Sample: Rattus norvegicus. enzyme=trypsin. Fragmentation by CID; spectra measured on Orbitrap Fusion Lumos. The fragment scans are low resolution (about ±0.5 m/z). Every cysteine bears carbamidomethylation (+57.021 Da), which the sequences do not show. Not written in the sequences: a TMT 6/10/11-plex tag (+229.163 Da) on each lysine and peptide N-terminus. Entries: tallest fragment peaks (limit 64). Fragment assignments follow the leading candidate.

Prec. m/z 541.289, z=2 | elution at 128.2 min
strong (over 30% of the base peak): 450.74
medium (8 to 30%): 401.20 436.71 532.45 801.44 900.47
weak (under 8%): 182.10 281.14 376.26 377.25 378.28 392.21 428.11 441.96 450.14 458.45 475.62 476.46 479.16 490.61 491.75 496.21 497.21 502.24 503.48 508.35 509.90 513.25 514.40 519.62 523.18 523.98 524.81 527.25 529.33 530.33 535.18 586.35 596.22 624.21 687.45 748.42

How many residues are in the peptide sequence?
Number of residues: 7.

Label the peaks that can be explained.
y1 (182.10), b3 (586.35), b5 (801.44), b6 (900.47), prec-H2O(2+) (532.45)

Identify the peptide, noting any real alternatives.
DIQTNVY
Confidence: high, 98%
Runners-up: none